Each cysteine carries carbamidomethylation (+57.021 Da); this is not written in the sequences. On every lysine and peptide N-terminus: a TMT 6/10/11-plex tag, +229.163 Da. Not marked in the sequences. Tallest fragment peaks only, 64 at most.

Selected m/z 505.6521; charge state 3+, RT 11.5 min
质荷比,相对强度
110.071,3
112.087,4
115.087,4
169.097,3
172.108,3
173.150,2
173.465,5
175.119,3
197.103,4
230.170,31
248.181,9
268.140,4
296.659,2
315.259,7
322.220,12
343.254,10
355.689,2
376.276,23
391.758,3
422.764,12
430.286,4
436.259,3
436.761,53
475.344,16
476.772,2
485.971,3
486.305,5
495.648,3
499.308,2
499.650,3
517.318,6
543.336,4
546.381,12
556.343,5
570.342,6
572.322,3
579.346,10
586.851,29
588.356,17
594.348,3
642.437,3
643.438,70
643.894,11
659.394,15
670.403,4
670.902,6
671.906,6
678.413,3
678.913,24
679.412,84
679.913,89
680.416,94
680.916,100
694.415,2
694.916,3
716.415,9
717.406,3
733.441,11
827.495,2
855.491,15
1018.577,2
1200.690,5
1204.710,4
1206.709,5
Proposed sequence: ISSAAGRPAVK
Confidence: confident
PTMs: only the fixed ones | Calculated mass: 1513.9346 Da | Explained intensity: 39% | Bond coverage: 10 of 10 | Protein: nicotinate phosphoribosyltransferase (CTHT_0058370, G0SCT6) | Protein's organism: Chaetomium thermophilum | Measured neutral mass: 1513.934 Da | Stretches of unproven order: none
Fragment ions: 112.09 is imm. R-NH3, 230.17 is tag ion, 315.26 is a1, 322.22 is y4 2+, 343.25 is b1, 376.28 is y1, 391.76 is y5-NH3 2+, 430.29 is b2, 436.76 is b7 2+, 475.34 is y2, 476.77 is b8-NH3 2+, 499.31 is b3-H2O, 499.65 is prec-H2O 3+, 517.32 is b3, 543.34 is y9 2+, 546.38 is y3, 570.34 is b10 2+, 586.85 is y10 2+, 588.36 is b4, 643.44 is y4, 659.39 is b5, 716.42 is b6, 855.49 is b7-NH3

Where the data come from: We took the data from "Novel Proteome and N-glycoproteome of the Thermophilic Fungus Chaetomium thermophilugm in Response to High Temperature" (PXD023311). The sample material stems from Thermochaetoides thermophila. The sample: strain: CGMCC 3.17990; material: mycelium; medium: CCM medium; time: 3 days growth; temperature: 30, 50 and 55 °C mixed in one TMT set; fraction: 15. The enzyme used for digestion was trypsin. The fragmentation method was HCD, and the measurements were made on Q Exactive Plus.